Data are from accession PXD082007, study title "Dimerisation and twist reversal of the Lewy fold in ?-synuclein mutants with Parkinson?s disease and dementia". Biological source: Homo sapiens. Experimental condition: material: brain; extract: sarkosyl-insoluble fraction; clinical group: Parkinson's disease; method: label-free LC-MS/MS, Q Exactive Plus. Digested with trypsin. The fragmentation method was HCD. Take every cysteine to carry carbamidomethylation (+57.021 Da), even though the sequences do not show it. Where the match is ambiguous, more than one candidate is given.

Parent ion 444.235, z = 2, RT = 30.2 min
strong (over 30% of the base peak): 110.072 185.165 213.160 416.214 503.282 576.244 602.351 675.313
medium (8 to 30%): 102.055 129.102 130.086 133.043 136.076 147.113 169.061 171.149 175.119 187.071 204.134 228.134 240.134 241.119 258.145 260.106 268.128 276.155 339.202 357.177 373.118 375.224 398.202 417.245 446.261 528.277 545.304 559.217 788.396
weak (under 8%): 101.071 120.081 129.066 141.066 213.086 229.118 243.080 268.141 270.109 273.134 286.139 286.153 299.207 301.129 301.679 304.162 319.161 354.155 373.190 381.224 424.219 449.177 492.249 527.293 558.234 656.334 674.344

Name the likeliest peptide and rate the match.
{"VLVCPDGK": "99%"}

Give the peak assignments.
m/z 129.102: y1-H2O
m/z 130.086: y1-NH3
m/z 133.043: imm(C(cam))
m/z 147.113: y1
m/z 185.165: a2
m/z 204.134: y2
m/z 213.086: internal PD
m/z 213.160: b2
m/z 260.106: internal VC
m/z 270.109: internal PDG
m/z 319.161: y3
m/z 373.118: internal CPD
m/z 373.190: internal LVC
m/z 398.202: y4-H2O
m/z 416.214: y4
m/z 558.234: y5-H2O
m/z 559.217: y5-NH3
m/z 576.244: y5
m/z 675.313: y6
m/z 788.396: y7